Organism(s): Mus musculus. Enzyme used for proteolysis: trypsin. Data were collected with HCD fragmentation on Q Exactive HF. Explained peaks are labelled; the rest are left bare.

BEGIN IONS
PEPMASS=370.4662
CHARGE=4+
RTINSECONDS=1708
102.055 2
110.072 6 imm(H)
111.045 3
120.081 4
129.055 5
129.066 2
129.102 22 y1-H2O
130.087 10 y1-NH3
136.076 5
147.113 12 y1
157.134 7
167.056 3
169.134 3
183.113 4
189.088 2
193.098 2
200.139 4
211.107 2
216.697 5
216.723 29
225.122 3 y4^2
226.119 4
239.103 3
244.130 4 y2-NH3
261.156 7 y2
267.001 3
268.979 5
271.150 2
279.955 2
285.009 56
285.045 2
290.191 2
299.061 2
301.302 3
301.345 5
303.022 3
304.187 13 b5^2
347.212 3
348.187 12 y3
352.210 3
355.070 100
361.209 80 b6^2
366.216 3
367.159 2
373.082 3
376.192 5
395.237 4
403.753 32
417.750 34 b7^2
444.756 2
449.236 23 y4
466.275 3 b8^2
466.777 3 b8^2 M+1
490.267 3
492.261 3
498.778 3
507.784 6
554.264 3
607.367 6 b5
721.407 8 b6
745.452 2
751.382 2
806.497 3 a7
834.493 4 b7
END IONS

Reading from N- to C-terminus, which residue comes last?
It is lysine (K).

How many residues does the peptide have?
Residues: 13.

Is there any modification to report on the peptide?
No modifications to list.

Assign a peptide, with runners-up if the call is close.
LRTVHNIPVTSNK (very strong, 99%)

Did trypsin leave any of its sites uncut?
Count: 1. Location: after R2.

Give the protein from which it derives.
Active breakpoint cluster region-related protein (Abr, Q5SSL4), residues 482 to 494.

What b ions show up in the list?
b5, b6, b7 and b8.

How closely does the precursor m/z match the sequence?
The calculated m/z is 370.4664, so the error is -0.6 ppm.